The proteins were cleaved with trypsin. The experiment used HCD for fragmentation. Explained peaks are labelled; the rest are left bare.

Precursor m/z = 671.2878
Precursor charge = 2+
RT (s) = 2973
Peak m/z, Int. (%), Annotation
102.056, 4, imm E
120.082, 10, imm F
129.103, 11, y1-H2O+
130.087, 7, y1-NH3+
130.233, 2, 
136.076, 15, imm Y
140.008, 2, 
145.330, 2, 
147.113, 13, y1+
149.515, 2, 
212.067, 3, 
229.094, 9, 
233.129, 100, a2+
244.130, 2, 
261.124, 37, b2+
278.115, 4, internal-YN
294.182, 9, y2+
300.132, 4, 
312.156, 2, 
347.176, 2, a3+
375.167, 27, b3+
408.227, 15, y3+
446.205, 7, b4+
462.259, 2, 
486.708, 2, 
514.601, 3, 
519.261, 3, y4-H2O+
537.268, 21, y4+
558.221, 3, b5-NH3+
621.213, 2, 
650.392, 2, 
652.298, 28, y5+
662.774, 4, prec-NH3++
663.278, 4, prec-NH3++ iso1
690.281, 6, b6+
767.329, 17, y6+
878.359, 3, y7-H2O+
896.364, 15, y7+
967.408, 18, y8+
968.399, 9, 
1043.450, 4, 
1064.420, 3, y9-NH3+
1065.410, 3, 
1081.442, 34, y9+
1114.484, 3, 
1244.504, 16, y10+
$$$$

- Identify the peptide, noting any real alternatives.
  1) PYNAEDN[+0.9840]ENFK	confident

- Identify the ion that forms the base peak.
  At m/z 233.129: a2+, corresponding to the first 2 residues (PY), charge 1+, minus CO.

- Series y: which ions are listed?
  y1, y2, y3, y4, y5, y6, y7, y8, y9 and y10.

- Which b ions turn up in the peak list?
  b2, b3, b4 and b6.